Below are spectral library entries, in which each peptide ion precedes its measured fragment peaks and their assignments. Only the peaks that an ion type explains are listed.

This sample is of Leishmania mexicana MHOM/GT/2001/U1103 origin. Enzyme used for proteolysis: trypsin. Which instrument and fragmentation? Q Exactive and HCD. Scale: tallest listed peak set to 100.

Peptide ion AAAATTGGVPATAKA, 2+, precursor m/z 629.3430
m=185.092 i=7 "TT-H2O internal"
m=186.124 i=2 "a(3)+"
m=200.139 i=8 "y(2)-H2O+"
m=201.124 i=2 "y(2)-NH3+"
m=203.103 i=2 "TT internal"
m=214.118 i=75 "b(3)+"
m=216.097 i=5 "TGG internal"
m=218.149 i=21 "y(2)+"
m=226.118 i=20 "AAT-H2O internal"
m=244.128 i=15 "AAT internal"
m=252.134 i=18 "PAT-H2O internal"
m=257.161 i=10 "a(4)+"
m=270.145 i=32 "PAT internal"
m=283.174 i=2 "TAK-H2O internal"
m=285.156 i=9 "b(4)+"
m=289.186 i=12 "y(3)+"
m=301.187 i=4 "TAK internal"
m=315.164 i=12 "AAAT internal"
m=341.182 i=31 "PATA internal"
m=368.193 i=4 "b(5)-H2O+"
m=386.205 i=3 "b(5)+"
m=390.234 i=13 "y(4)+"
m=540.307 i=8 "y(6)-H2O+"
m=558.324 i=100 "y(6)+"
m=583.284 i=3 "b(8)-H2O+"
m=657.397 i=3 "y(7)+"
m=682.352 i=2 "b(9)-H2O+"
m=714.415 i=6 "y(8)+"
m=771.437 i=23 "y(9)+"
m=872.477 i=21 "y(10)+"
m=973.536 i=15 "y(11)+"
Estimated probability: 99%

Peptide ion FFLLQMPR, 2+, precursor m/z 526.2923
m=199.180 i=14 "LL-CO internal"
m=227.175 i=4 "LL internal"
m=233.165 i=10 "FL-CO internal"
m=242.149 i=15 "LQ internal"
m=254.160 i=3 "y(2)-H2O+"
m=255.145 i=53 "y(2)-NH3+"
m=261.160 i=5 "FL internal"
m=267.149 i=100 "a(2)+"
m=272.172 i=75 "y(2)+"
m=295.144 i=40 "b(2)+"
m=355.234 i=16 "LLQ internal"
m=386.186 i=14 "y(3)-NH3+"
m=403.212 i=16 "y(3)+"
m=408.226 i=3 "b(3)+"
m=513.261 i=11 "y(4)-H2O+"
m=514.248 i=11 "y(4)-NH3+"
m=531.271 i=41 "y(4)+"
m=644.354 i=82 "y(5)+"
m=740.415 i=3 "y(6)-NH3+"
m=757.440 i=98 "y(6)+"
m=904.507 i=20 "y(7)+"
Estimated probability: 99%